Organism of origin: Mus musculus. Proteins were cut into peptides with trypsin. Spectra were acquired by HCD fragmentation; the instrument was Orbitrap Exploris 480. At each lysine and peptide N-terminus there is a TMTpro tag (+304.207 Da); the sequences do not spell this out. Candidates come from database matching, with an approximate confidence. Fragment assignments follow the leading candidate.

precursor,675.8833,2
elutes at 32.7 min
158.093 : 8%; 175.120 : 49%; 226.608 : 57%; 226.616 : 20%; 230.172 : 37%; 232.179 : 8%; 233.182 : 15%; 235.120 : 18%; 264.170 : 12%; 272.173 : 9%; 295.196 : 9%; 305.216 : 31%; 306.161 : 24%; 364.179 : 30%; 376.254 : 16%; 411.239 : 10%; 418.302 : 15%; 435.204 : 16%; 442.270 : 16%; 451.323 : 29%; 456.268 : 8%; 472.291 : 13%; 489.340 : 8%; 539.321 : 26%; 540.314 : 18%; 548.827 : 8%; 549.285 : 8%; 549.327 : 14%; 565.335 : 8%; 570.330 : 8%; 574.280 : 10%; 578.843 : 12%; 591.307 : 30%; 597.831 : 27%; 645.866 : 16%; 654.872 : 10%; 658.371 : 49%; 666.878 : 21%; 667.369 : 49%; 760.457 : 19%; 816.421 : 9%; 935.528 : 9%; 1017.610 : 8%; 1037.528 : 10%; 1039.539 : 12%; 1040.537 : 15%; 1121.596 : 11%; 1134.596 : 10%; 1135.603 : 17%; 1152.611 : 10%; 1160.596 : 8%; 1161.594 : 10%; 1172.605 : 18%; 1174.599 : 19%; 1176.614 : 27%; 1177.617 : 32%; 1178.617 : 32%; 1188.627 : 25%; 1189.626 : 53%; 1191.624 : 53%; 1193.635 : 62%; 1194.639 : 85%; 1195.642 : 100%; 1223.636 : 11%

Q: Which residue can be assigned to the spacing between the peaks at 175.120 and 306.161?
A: Taking the difference yields 131.041, in agreement with methionine (M), residue mass 131.040.

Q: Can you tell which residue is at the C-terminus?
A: That is arginine (R).

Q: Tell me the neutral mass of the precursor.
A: 1349.752 Da, which is the difference m/z − 1.00728 multiplied by 2.

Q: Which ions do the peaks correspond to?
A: 175.120 -> y1 +R; 306.161 -> y2 +M; 435.204 -> y3 +E; 591.307 -> y4 +R; 418.302 -> b1 +I; 760.457 -> b4 +IND; 158.093 -> y1-NH3; 574.280 -> y4-NH3; 666.878 -> precursor-H2O++; 667.369 -> precursor-NH3++; 305.216 -> cleaved tag

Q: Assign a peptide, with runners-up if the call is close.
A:
  IINDREMR 99%

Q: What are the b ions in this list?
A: b1 and b4.

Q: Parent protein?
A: ADP-ribosylation factor 6 (Arf6, P62331), residues 106 to 113.

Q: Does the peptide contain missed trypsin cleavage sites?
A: The missed-cleavage count is 1, with no cut after R5.